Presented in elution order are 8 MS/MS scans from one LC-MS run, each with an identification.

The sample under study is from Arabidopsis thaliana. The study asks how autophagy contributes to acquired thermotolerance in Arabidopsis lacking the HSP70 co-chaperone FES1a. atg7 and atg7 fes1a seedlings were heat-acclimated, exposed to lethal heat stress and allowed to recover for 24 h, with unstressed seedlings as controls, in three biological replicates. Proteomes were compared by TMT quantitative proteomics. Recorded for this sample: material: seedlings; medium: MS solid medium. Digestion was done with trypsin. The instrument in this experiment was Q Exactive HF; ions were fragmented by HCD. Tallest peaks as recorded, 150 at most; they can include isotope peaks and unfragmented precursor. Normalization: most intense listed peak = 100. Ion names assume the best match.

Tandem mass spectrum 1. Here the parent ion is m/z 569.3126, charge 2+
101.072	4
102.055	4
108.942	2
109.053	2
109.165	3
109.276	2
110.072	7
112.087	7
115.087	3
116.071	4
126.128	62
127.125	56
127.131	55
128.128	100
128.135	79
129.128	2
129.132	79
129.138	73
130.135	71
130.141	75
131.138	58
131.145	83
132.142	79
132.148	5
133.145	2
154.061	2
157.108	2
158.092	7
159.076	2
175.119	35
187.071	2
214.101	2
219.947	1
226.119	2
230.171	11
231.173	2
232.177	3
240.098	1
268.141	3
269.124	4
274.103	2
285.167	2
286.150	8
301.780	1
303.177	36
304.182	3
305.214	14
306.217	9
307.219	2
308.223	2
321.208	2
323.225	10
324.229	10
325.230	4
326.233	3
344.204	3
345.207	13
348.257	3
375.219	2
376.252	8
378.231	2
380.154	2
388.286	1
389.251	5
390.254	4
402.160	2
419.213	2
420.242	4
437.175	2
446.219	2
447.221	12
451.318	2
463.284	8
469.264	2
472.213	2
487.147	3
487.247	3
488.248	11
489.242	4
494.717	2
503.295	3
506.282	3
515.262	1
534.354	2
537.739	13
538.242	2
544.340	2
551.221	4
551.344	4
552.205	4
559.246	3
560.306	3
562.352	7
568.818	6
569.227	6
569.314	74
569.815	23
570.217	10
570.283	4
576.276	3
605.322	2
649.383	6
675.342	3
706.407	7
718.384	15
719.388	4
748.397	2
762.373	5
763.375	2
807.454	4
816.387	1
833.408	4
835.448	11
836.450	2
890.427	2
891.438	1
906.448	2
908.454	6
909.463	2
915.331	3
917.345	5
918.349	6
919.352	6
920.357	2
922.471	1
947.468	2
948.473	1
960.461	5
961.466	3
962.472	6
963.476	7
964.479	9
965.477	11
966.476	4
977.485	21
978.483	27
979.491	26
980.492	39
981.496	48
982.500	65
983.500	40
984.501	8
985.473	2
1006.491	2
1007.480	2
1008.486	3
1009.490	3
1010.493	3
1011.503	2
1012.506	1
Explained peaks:
mz,ion
175.12,y1 +R
303.18,y2 +Q
489.24,y4 +GE
576.28,y5 +S
675.34,y6 +V
762.37,y7 +S
376.25,b1 +[TMTpro]-A
463.28,b2 +S
562.35,b3 +V
649.38,b4 +S
706.41,b5 +G
835.45,b6 +E
157.11,y1-H2O
158.09,y1-NH3
285.17,y2-H2O
286.15,y2-NH3
472.21,y4-NH3
559.25,y5-NH3
544.34,b3-H2O
348.26,a1
534.35,a3
807.45,a6
560.31,p-H2O++
569.31,p++
274.10,int. SGE
402.16,int. SGEQ
101.07,Imm-Q
102.06,Imm-E
112.09,Imm-R-NH3
305.21,tag ion
126.13,reporter
127.13,reporter
127.13,reporter
128.13,reporter
128.14,reporter
129.13,reporter
129.13,reporter
129.14,reporter
130.14,reporter
130.14,reporter
131.14,reporter
131.15,reporter
132.14,reporter
132.15,reporter
133.15,reporter
304.18,y2 isotope
569.82,p++ isotope
763.38,y7 isotope
836.45,b6 isotope
Peptide: [TMTpro]-ASVSGEQR
Confidence: 99%
Monoisotopic mass: 1136.6110 Da | Error: -0.3 ppm | Observed mass: 1136.611 Da | Stretches of unproven order: none

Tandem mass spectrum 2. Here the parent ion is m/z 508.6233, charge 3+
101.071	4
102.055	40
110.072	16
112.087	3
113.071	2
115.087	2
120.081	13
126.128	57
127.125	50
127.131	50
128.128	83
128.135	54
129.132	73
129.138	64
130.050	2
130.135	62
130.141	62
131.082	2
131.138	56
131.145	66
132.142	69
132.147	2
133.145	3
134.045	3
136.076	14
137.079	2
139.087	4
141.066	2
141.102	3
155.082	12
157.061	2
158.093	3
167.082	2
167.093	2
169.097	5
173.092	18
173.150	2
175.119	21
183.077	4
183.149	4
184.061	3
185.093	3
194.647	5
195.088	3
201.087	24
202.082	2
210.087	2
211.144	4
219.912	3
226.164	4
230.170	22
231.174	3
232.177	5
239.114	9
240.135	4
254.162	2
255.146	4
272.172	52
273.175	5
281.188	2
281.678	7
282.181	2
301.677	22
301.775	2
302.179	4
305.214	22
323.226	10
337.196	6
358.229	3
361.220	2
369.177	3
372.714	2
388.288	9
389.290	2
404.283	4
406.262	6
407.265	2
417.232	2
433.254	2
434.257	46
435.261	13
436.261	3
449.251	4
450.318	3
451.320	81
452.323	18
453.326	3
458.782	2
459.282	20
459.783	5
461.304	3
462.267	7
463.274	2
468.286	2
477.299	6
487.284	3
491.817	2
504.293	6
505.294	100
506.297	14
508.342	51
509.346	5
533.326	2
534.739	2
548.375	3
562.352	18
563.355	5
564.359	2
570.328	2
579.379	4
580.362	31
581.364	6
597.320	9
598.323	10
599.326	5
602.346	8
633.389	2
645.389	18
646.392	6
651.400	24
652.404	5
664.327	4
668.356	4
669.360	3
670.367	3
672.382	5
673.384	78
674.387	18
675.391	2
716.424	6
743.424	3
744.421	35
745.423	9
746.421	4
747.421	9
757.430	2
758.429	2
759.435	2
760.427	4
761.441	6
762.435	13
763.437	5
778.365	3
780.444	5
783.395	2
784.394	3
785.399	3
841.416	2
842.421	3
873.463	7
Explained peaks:
mz,ion
451.32,y1 +K[TMTpro]
226.16,y1++
580.36,y2 +E
651.40,y3 +A
780.44,y4 +E
434.26,b1 +[TMTpro]-E
505.29,b2 +A
602.35,b3 +P
673.38,b4 +A
744.42,b5 +A
873.46,b6 +E
562.35,y2-H2O
281.68,y2-H2O++
633.39,y3-H2O
762.44,y4-H2O
487.28,b2-H2O
406.26,a1
477.30,a2
645.39,a4
716.42,a5
141.10,int. AP-CO
169.10,int. AP
173.09,int. AE-CO
183.08,int. AE-H2O
201.09,int. AE
240.14,int. APA
369.18,int. PAAE
102.06,Imm-E
305.21,tag ion
126.13,reporter
127.13,reporter
127.13,reporter
128.13,reporter
128.14,reporter
129.13,reporter
129.14,reporter
130.14,reporter
130.14,reporter
131.14,reporter
131.15,reporter
132.14,reporter
132.15,reporter
133.15,reporter
282.18,y2-H2O++ isotope
407.27,a1 isotope
435.26,b1 isotope
436.26,b1 2nd isotope
452.32,y1 isotope
453.33,y1 2nd isotope
506.30,b2 isotope
563.36,y2-H2O isotope
564.36,y2-H2O 2nd isotope
581.36,y2 isotope
646.39,a4 isotope
652.40,y3 isotope
674.39,b4 isotope
675.39,b4 2nd isotope
745.42,b5 isotope
746.42,b5 2nd isotope
763.44,y4-H2O isotope
Peptide: [TMTpro]-EAPAAEAEK[TMTpro]
Confidence: 99%
Monoisotopic mass: 1522.8488 Da | Error: -0.5 ppm | Observed mass: 1522.848 Da | Stretches of unproven order: none

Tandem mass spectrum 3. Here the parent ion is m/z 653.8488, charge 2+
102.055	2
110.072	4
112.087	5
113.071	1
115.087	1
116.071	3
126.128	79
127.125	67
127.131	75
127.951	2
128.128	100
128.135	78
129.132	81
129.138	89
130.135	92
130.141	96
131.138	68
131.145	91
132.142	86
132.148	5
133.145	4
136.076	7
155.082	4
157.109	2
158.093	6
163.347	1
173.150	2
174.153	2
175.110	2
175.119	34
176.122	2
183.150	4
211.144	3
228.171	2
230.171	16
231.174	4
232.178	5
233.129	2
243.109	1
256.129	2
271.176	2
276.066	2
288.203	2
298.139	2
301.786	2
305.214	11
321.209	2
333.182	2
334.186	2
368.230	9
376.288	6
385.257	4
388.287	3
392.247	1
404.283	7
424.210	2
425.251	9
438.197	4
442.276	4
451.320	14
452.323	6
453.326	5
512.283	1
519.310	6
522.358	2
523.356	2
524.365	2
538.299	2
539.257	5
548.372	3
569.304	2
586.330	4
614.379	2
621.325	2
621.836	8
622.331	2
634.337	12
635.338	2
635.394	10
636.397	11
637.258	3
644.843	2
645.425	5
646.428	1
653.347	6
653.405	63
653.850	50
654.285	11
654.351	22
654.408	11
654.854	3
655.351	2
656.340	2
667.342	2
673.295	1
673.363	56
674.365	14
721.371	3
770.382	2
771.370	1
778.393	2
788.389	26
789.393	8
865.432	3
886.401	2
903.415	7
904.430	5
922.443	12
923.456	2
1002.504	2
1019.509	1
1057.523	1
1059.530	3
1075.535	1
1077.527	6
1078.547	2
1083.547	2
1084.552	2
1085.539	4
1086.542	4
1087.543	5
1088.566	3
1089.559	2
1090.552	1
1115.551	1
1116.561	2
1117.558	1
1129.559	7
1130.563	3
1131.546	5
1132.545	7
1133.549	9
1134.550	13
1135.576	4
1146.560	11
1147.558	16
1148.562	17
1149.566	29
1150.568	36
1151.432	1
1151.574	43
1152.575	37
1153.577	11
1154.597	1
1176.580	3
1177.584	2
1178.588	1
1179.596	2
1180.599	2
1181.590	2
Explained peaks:
mz,ion
175.12,y1 +R
288.20,y2 +L
385.26,y3 +P
442.28,y4 +G
586.33,y6 +GS
673.36,y7 +S
788.39,y8 +D
903.42,y9 +D
404.28,b1 +[TMTpro]-V
519.31,b2 +D
634.34,b3 +D
721.37,b4 +S
778.39,b5 +G
922.44,b7 +SG
157.11,y1-H2O
158.09,y1-NH3
271.18,y2-NH3
368.23,y3-NH3
425.25,y4-NH3
512.28,y5-NH3
569.30,y6-NH3
656.34,y7-NH3
770.38,y8-H2O
771.37,y8-NH3
904.43,b7-H2O
376.29,a1
644.84,p-H2O++
653.85,p++
112.09,Imm-R-NH3
305.21,tag ion
126.13,reporter
127.13,reporter
127.13,reporter
128.13,reporter
128.14,reporter
129.13,reporter
129.14,reporter
130.14,reporter
130.14,reporter
131.14,reporter
131.15,reporter
132.14,reporter
132.15,reporter
133.15,reporter
176.12,y1 isotope
635.34,b3 isotope
654.35,p++ isotope
654.85,p++ 2nd isotope
655.35,p++ 3rd isotope
674.37,y7 isotope
789.39,y8 isotope
Peptide: [TMTpro]-VDDSGSGPLR
Confidence: 99%
Monoisotopic mass: 1305.6849 Da | Error: -1.4 ppm | Observed mass: 1305.683 Da | Stretches of unproven order: none

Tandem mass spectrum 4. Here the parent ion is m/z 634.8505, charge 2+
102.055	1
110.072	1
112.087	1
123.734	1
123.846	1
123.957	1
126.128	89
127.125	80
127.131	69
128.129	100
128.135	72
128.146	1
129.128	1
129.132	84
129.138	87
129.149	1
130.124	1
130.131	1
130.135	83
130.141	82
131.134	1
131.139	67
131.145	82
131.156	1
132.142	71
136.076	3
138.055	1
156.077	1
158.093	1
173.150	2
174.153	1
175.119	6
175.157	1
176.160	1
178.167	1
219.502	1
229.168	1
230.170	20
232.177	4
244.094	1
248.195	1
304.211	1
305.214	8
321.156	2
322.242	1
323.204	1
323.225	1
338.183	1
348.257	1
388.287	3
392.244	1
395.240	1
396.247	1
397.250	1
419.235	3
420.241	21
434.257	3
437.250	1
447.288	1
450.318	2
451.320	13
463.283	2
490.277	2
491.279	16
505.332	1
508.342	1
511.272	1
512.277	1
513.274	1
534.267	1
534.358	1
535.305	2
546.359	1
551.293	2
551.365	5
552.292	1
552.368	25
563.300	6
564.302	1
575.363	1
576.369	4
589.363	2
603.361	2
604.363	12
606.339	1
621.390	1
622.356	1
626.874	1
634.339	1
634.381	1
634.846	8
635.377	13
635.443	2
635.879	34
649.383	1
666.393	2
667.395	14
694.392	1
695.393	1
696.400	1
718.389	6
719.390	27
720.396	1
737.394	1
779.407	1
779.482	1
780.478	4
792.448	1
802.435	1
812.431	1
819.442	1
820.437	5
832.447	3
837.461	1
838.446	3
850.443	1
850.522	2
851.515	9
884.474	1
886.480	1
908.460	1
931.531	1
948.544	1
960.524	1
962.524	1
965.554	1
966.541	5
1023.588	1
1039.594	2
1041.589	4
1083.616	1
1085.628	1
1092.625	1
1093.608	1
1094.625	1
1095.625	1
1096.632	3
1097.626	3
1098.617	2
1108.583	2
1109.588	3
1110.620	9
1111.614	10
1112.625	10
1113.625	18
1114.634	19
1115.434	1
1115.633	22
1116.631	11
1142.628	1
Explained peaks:
mz,ion
175.12,y1 +R
338.18,y2 +Y
437.25,y3 +V
551.29,y4 +N
779.41,y6 +VE
850.44,y7 +A
589.36,b3 +[TMTpro]-NAV
832.45,b5 +EN
158.09,y1-NH3
321.16,y2-NH3
534.27,y4-NH3
634.85,p++
102.06,Imm-E
112.09,Imm-R-NH3
136.08,Imm-Y
305.21,tag ion
126.13,reporter
127.13,reporter
127.13,reporter
128.13,reporter
128.14,reporter
129.13,reporter
129.13,reporter
129.14,reporter
130.13,reporter
130.14,reporter
130.14,reporter
131.13,reporter
131.14,reporter
131.15,reporter
132.14,reporter
552.29,y4 isotope
Peptide: [TMTpro]-NAVENVYR
Confidence: 90%
Monoisotopic mass: 1267.6845 Da | Error: +1.5 ppm | Observed mass: 1267.686 Da | Stretches of unproven order: none

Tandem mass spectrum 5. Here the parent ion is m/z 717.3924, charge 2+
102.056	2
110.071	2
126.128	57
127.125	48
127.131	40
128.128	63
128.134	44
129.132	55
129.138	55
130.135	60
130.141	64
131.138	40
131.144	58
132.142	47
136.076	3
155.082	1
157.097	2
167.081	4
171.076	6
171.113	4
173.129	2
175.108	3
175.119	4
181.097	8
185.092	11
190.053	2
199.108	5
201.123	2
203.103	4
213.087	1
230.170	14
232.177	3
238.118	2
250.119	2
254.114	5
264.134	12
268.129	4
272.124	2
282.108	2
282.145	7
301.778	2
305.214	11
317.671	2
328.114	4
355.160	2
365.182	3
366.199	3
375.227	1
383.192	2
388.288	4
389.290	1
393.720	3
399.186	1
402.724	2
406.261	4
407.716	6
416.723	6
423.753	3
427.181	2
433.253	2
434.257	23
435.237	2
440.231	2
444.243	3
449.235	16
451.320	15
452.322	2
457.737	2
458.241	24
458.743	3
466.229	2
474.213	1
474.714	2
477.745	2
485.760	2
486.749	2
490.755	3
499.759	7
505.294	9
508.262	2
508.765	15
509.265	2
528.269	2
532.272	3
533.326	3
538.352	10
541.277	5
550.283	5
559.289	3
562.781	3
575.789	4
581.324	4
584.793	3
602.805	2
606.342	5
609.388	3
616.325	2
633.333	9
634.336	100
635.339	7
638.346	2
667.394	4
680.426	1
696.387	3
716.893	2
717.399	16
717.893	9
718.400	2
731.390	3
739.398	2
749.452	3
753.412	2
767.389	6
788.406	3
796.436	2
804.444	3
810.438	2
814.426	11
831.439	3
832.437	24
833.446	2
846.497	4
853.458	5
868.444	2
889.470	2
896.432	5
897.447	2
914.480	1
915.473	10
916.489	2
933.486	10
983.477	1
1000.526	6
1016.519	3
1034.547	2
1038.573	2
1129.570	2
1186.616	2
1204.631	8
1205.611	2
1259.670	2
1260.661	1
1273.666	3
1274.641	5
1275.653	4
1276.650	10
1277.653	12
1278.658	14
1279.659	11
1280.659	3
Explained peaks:
mz,ion
451.32,y1 +K[TMTpro]
538.35,y2 +S
667.39,y3 +E
796.44,y4 +E
853.46,y5 +G
1000.53,y6 +F
434.26,b1 +[TMTpro]-E
581.32,b2 +F
638.35,b3 +G
767.39,b4 +E
896.43,b5 +E
406.26,a1
739.40,a4
102.06,Imm-E
305.21,tag ion
126.13,reporter
127.13,reporter
127.13,reporter
128.13,reporter
128.13,reporter
129.13,reporter
129.14,reporter
130.14,reporter
130.14,reporter
131.14,reporter
131.14,reporter
132.14,reporter
452.32,y1 isotope
Peptide: [TMTpro]-EFGEESK[TMTpro]
Confidence: 90%
Monoisotopic mass: 1432.7695 Da | Error: +0.5 ppm | Observed mass: 1432.770 Da | Stretches of unproven order: none

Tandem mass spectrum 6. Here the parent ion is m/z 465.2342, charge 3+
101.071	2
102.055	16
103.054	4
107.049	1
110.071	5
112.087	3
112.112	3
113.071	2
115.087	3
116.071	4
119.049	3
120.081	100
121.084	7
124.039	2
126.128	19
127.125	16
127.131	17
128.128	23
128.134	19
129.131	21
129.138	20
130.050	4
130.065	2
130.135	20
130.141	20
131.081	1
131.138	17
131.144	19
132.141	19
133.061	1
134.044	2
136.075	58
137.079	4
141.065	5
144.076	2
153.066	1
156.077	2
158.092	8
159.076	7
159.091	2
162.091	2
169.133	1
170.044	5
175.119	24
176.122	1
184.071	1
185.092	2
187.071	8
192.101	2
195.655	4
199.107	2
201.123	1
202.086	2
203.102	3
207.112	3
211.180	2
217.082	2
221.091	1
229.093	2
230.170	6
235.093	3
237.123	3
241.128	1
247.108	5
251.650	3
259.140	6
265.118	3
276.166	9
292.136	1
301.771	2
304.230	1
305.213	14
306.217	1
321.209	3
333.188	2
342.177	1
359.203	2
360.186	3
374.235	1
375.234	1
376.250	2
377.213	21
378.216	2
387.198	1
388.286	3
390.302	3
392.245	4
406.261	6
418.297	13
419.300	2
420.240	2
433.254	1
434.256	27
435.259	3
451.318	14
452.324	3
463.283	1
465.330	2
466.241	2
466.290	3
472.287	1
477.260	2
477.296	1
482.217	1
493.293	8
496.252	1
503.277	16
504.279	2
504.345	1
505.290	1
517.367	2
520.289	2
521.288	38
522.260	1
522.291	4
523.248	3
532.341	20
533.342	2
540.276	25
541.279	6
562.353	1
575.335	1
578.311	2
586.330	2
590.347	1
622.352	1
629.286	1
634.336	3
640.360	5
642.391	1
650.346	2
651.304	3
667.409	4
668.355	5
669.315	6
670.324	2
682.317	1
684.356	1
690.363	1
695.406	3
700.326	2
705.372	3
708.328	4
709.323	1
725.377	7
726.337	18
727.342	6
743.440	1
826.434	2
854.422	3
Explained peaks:
mz,ion
175.12,y1 +R
276.17,y2 +T
377.21,y3 +T
540.28,y4 +Y
669.32,y5 +E
726.34,y6 +G
434.26,b1 +[TMTpro]-E
521.29,b2 +S
668.36,b3 +F
725.38,b4 +G
854.42,b5 +E
158.09,y1-NH3
259.14,y2-NH3
359.20,y3-H2O
360.19,y3-NH3
522.26,y4-H2O
523.25,y4-NH3
651.30,y5-H2O
708.33,y6-H2O
503.28,b2-H2O
650.35,b3-H2O
406.26,a1
493.29,a2
640.36,a3
159.08,int. GE-CO
185.09,int. TT-H2O
187.07,int. GE
203.10,int. TT
237.12,int. YT-CO
247.11,int. YT-H2O
265.12,int. YT
102.06,Imm-E
112.09,Imm-R-NH3
120.08,Imm-F
136.08,Imm-Y
305.21,tag ion
126.13,reporter
127.13,reporter
127.13,reporter
128.13,reporter
128.13,reporter
129.13,reporter
129.14,reporter
130.14,reporter
130.14,reporter
131.14,reporter
131.14,reporter
132.14,reporter
121.08,Imm-F isotope
137.08,Imm-Y isotope
176.12,y1 isotope
306.22,tag ion isotope
378.22,y3 isotope
435.26,b1 isotope
504.28,b2-H2O isotope
522.29,b2 isotope
541.28,y4 isotope
670.32,y5 isotope
727.34,y6 isotope
Peptide: [TMTpro]-ESFGEYTTR
Confidence: 99%
Monoisotopic mass: 1392.6846 Da | Error: -2.7 ppm | Observed mass: 1392.681 Da | Stretches of unproven order: none

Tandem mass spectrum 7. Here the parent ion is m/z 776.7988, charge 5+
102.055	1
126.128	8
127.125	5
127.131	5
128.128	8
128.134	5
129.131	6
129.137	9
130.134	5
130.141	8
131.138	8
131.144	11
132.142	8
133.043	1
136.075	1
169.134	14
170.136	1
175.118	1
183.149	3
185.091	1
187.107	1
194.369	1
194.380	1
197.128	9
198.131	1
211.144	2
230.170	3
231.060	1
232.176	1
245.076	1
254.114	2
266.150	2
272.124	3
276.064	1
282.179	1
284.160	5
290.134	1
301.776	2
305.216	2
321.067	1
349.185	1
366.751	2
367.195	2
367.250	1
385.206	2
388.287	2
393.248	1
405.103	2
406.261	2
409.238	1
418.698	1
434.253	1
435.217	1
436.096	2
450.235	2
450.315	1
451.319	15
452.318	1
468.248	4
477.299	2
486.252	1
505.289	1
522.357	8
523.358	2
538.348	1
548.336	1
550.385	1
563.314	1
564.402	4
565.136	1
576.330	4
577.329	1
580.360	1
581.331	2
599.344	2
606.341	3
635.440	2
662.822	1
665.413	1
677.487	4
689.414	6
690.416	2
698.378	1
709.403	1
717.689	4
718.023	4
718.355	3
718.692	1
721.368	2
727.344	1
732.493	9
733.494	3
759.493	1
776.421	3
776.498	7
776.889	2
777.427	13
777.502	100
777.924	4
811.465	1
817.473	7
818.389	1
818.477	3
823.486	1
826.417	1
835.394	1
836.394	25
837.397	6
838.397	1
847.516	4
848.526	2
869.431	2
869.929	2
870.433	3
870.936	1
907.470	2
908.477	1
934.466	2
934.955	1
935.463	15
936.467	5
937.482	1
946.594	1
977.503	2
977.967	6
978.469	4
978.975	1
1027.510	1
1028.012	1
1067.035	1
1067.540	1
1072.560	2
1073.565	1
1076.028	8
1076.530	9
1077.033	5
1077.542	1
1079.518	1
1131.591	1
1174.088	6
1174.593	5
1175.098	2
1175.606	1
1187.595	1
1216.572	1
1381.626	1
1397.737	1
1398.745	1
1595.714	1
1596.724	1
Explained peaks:
mz,ion
451.32,y1 +K[TMTpro]
580.36,y2 +E
709.40,y3 +E
468.25,y5++ +PE
1072.56,y6 +H
1187.60,y7 +D
662.82,y8++ +H
727.34,y9++ +E
826.42,y11++ +VV
977.97,y14++ +SES
1027.51,y15++ +V
1076.03,y16++ +P
717.69,y16+++
1174.09,y18++ +PV
406.26,b1 +[TMTpro]-T
477.30,b2 +A
606.34,b3 +E
721.37,b4 +D
836.39,b5 +D
935.46,b6 +V
1131.59,b8 +PV
1067.04,y16-H2O++
818.39,b5-H2O
907.47,a6
266.15,int. PVS-H2O
272.12,int. STT-H2O
284.16,int. PVS
290.13,int. STT
385.21,int. PVST
393.25,int. PVPV
486.25,int. PVSTT
599.34,int. PVSTTI
102.06,Imm-E
305.22,tag ion
126.13,reporter
127.13,reporter
127.13,reporter
128.13,reporter
128.13,reporter
129.13,reporter
129.14,reporter
130.13,reporter
130.14,reporter
131.14,reporter
131.14,reporter
132.14,reporter
718.02,y16+++ isotope
718.36,y16+++ 2nd isotope
718.69,y16+++ 3rd isotope
837.40,b5 isotope
838.40,b5 2nd isotope
908.48,a6 isotope
936.47,b6 isotope
978.47,y14++ isotope
978.98,y14++ 2nd isotope
1028.01,y15++ isotope
1067.54,y16-H2O++ isotope
1073.57,y6 isotope
1076.53,y16++ isotope
1077.03,y16++ 2nd isotope
1077.54,y16++ 3rd isotope
1174.59,y18++ isotope
1175.10,y18++ 2nd isotope
1175.61,y18++ 3rd isotope
Peptide: [TMTpro]-TAEDDVPVSTTIPVPVSESVVEHDHPEEEK[TMTpro]
Confidence: 99%
Monoisotopic mass: 3878.9559 Da | Error: +0.5 ppm | Observed mass: 3878.958 Da | Stretches of unproven order: P7-V8, S9-I12, P13-V14, S17-S19, P26-E27
Probable co-eluting peptide: [TMTpro]-EAALQC[Carbamidomethyl]C[Carbamidomethyl]DEVDPLAK[TMTpro]/3 at m/z 776.40, with y2 522.36, b3 576.33, y3 635.44, b4 689.41, y4 732.49, b5 817.47, y5 847.52, y6 946.59, b6 977.50

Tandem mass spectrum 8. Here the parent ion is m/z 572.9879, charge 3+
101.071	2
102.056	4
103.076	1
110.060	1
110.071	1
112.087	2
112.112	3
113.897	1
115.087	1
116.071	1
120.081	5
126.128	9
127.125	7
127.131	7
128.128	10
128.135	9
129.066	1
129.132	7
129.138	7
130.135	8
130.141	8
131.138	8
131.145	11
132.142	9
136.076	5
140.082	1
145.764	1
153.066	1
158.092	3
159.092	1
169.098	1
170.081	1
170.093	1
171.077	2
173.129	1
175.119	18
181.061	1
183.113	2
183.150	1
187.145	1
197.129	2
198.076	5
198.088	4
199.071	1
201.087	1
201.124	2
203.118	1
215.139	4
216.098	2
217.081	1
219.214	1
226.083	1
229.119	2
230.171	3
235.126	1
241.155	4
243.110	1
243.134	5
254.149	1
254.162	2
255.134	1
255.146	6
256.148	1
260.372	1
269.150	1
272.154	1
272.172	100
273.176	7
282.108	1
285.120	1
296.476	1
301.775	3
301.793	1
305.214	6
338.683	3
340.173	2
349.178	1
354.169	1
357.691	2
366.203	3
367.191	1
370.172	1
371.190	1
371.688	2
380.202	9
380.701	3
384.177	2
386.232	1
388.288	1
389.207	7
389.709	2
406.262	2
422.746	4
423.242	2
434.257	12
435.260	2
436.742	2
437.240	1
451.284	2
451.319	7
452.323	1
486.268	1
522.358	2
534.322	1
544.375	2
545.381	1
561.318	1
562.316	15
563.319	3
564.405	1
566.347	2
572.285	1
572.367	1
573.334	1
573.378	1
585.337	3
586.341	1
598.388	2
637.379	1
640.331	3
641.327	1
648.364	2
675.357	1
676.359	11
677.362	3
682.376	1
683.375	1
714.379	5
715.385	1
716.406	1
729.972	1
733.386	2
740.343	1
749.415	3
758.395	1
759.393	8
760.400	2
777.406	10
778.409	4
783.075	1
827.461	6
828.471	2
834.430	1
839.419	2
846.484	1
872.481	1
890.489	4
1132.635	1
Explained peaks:
mz,ion
175.12,y1 +R
272.17,y2 +P
486.27,y4 +VD
585.34,y5 +V
714.38,y6 +E
357.69,y6++
827.46,y7 +L
434.26,b1 +[TMTpro]-E
562.32,b2 +Q
676.36,b3 +N
777.41,b4 +T
890.49,b5 +L
158.09,y1-NH3
254.16,y2-H2O
255.15,y2-NH3
370.17,y3-NH3
235.13,y4-NH3++
349.18,y6-NH3++
759.39,b4-H2O
872.48,b5-H2O
406.26,a1
534.32,a2
648.36,a3
749.42,a4
187.15,int. TL-CO
197.13,int. TL-H2O
198.09,int. NT-H2O
201.12,int. EV-CO
215.14,int. TL
216.10,int. NT
229.12,int. EV
243.11,int. QN
243.13,int. LE
101.07,Imm-Q
102.06,Imm-E
112.09,Imm-R-NH3
305.21,tag ion
126.13,reporter
127.13,reporter
127.13,reporter
128.13,reporter
128.14,reporter
129.13,reporter
129.14,reporter
130.14,reporter
130.14,reporter
131.14,reporter
131.15,reporter
132.14,reporter
256.15,y2-NH3 isotope
273.18,y2 isotope
435.26,b1 isotope
563.32,b2 isotope
586.34,y5 isotope
677.36,b3 isotope
715.39,y6 isotope
760.40,b4-H2O isotope
778.41,b4 isotope
828.47,y7 isotope
Peptide: [TMTpro]-EQNTLLEVVDPR
Confidence: 99%
Monoisotopic mass: 1715.9379 Da | Error: +2.3 ppm | Observed mass: 1715.942 Da | Stretches of unproven order: V9-D10